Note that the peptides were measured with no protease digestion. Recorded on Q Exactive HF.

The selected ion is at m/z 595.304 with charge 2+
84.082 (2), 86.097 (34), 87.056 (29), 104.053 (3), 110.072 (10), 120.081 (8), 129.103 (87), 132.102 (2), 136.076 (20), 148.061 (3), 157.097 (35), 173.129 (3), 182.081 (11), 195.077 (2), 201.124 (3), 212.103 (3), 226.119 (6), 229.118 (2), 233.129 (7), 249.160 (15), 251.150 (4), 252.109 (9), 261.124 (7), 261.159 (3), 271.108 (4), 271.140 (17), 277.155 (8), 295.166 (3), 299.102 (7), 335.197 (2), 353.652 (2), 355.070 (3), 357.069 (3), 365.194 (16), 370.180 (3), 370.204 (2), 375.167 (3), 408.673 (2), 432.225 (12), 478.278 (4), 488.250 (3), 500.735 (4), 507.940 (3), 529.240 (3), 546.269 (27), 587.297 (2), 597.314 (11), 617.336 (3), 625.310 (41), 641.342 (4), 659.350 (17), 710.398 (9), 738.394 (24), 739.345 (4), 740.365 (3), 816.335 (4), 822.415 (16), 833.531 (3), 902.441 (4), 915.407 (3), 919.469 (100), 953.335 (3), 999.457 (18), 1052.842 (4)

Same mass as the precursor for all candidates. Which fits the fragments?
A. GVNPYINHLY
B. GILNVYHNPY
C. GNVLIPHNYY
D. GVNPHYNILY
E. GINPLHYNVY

A

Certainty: firm, 99%
Peak identities: {"86.10": "imm L/I", "87.06": "imm N", "110.07": "imm H", "129.10": "a2", "136.08": "imm Y", "157.10": "b2", "182.08": "y1", "212.10": "internal-NP", "233.13": "internal-PY-CO", "251.15": "internal-HL", "252.11": "internal-NH", "261.12": "internal-PY", "271.14": "b3", "277.16": "y2-H2O", "295.17": "y2", "365.19": "internal-INH", "375.17": "internal-NPY", "432.23": "y3", "478.28": "internal-INHL", "488.25": "internal-NPYI", "529.24": "y4-NH3", "546.27": "y4", "625.31": "internal-PYINH", "659.35": "y5", "738.39": "internal-PYINHL", "822.42": "y6", "902.44": "y7-NH3", "919.47": "y7"}